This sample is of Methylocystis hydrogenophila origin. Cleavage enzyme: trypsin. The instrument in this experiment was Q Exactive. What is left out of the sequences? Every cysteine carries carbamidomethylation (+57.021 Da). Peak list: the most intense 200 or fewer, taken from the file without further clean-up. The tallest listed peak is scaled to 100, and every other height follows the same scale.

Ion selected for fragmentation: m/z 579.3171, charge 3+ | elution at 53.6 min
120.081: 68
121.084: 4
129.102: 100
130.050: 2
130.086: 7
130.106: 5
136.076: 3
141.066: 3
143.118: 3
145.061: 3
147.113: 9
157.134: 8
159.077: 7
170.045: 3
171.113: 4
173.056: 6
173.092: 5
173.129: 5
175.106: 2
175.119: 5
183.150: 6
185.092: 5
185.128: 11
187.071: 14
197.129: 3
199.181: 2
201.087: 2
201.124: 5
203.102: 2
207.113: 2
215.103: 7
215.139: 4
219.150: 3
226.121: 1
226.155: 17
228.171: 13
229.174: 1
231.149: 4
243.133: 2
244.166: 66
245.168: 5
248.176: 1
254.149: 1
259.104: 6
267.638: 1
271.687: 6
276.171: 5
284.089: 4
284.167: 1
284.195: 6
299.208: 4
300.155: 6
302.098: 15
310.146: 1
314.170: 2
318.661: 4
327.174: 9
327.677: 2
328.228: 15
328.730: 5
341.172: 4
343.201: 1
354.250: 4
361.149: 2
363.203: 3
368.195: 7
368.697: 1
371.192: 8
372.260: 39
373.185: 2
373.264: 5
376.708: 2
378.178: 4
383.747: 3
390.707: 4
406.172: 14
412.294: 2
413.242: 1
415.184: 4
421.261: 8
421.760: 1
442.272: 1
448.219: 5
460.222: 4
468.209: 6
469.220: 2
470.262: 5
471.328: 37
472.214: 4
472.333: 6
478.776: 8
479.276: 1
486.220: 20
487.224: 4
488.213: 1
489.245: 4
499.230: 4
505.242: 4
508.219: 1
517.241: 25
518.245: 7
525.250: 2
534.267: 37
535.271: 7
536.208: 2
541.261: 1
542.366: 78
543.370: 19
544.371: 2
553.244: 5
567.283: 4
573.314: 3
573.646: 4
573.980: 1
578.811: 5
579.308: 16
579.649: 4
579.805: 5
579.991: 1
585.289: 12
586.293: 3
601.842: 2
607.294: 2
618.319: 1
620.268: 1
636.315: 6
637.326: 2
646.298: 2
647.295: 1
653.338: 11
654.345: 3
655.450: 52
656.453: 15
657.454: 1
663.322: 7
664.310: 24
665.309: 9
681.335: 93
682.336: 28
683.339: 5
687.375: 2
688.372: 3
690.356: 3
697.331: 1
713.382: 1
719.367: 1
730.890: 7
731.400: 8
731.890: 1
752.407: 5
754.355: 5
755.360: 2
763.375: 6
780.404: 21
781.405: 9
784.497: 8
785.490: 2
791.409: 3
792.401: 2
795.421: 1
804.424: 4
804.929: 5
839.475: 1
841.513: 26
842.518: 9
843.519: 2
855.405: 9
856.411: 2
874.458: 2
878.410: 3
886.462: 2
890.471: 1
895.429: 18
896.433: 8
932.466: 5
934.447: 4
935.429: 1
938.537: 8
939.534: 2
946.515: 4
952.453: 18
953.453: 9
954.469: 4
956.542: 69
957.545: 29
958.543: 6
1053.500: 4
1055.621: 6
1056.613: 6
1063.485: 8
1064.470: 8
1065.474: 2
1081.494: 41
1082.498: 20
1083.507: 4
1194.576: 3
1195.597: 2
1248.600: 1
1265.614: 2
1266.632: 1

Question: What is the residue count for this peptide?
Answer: 16 residues.

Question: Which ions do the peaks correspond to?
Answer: y_1 +K = 147.113; y_2 +P = 244.166; y_3 +K = 372.260; y_4 +V = 471.328; y_5 +A = 542.366; y_5++ = 271.687; y_6 +L = 655.450; y_6++ = 328.228; y_7 +E = 784.497; y_8 +G = 841.513; y_8++ = 421.261; y_9 +D = 956.542; y_9++ = 478.776; y_11++ +FV = 601.842; y_13++ +GN = 687.375; y_14++ +S = 730.890; y_15++ +F = 804.424; b_2 +KF = 276.171; b_3 +S = 363.203; b_5 +GN = 534.267; b_5++ = 267.638; b_6 +F = 681.335; b_6++ = 341.172; b_7 +V = 780.404; b_7++ = 390.707; b_8 +D = 895.429; b_8++ = 448.219; b_9 +G = 952.453; b_10 +E = 1081.494; b_11 +L = 1194.576; b_12 +A = 1265.614; b_15++ +VKP = 795.421; y_1-H2O = 129.102; y_1-NH3 = 130.086; y_2-H2O = 226.155; y_3-H2O = 354.250; y_7-H2O++ = 383.747; y_9-H2O = 938.537; y_9-NH3++ = 470.262; b_5-NH3 = 517.241; b_6-H2O = 663.322; b_6-NH3 = 664.310; b_7-NH3 = 763.375; b_8-NH3 = 878.410; b_9-H2O = 934.447; b_9-NH3 = 935.429; b_10-H2O = 1063.485; b_10-NH3 = 1064.470; b_12-NH3 = 1248.600; a_2 = 248.176; a_6 = 653.338; a_7 = 752.407; a_10 = 1053.500; precursor-H2O+++ = 573.314; precursor-NH3+++ = 573.646; int. AV-CO = 143.118; int. SG = 145.061; int. LA-CO = 157.134; int. GE-CO = 159.077; int. AV = 171.113; int. DG = 173.056; int. LA = 185.128; int. GE = 187.071; int. VD = 215.103; int. EL-CO = 215.139; int. VK = 228.171; int. EL = 243.133; int. SGN = 259.104; int. DGE-H2O = 284.089; int. LAV = 284.195; int. AVK = 299.208; int. GEL = 300.155; int. DGE = 302.098; int. ELA = 314.170; int. GELA = 371.192; int. FSGN = 406.172; int. LAVK = 412.294; int. ELAV = 413.242; int. DGEL = 415.184; imm F = 120.081; imm F isotope = 121.084; y_1-H2O isotope = 130.106; int. VK isotope = 229.174; y_2 isotope = 245.168; y_6++ isotope = 328.730; y_3 isotope = 373.264; y_8++ isotope = 421.760; y_4 isotope = 472.333; y_9++ isotope = 479.276; b_5-NH3 isotope = 518.245; b_5 isotope = 535.271; y_5 isotope = 543.370; y_5 2nd isotope = 544.371; precursor-NH3+++ isotope = 573.980; a_6 isotope = 654.345; y_6 isotope = 656.453; y_6 2nd isotope = 657.454; b_6-NH3 isotope = 665.309; b_6 isotope = 682.336; b_6 2nd isotope = 683.339; b_7 isotope = 781.405; y_15++ isotope = 804.929; y_8 isotope = 842.518; y_8 2nd isotope = 843.519; b_8 isotope = 896.433; y_9-H2O isotope = 939.534; b_9 isotope = 953.453; y_9 isotope = 957.545; y_9 2nd isotope = 958.543; b_10-NH3 isotope = 1065.474; b_10 isotope = 1082.498; b_10 2nd isotope = 1083.507

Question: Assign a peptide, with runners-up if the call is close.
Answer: KFSGNFVDGELAVKPK
Reliability: 99%

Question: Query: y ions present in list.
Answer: y1, y2, y3, y4, y5, y6, y7, y8, y9, y11, y13, y14 and y15.

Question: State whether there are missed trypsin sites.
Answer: 1, after K1.

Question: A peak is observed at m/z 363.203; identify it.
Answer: The ion observed at m/z 363.203 is b_3. It represents the first 3 residues (KFS), charge 1+.